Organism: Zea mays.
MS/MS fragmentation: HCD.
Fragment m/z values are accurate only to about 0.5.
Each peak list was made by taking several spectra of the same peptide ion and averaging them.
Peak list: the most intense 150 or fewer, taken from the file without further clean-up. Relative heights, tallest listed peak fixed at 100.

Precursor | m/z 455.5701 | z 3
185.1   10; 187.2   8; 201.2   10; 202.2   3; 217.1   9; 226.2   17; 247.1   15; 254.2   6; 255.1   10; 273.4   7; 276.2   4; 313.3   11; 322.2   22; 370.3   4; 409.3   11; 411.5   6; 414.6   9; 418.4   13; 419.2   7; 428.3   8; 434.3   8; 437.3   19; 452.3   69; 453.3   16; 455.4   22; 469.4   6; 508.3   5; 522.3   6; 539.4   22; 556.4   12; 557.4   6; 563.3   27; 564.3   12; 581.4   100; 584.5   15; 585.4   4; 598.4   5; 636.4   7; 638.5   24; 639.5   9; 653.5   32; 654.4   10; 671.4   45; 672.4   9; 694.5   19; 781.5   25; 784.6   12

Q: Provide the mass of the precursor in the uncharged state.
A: Applying (m/z − 1.00728) × 3 yields 1363.688 Da.

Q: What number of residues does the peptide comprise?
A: A total of 11 residues.

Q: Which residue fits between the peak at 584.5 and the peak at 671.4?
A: Measured gap 86.9 versus residue mass 87.0: a match to serine (S).

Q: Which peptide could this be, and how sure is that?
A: KPNPFSIEYNR
Certainty: 99%

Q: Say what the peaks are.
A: y_3 (452.3) | y_4 (581.4) | y_5 (694.5) | y_6 (781.5) | b_2 (226.2) | b_4 (437.3) | b_5 (584.5) | b_6 (671.4) | b_7 (784.6) | y_3-H2O (434.3) | y_4-H2O (563.3) | b_3-H2O (322.2) | b_6-H2O (653.5) | y_3+i (453.3) | b_5+i (585.4) | b_6-H2O+i (654.4) | b_6+i (672.4)

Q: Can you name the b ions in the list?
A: b2, b4, b5, b6 and b7.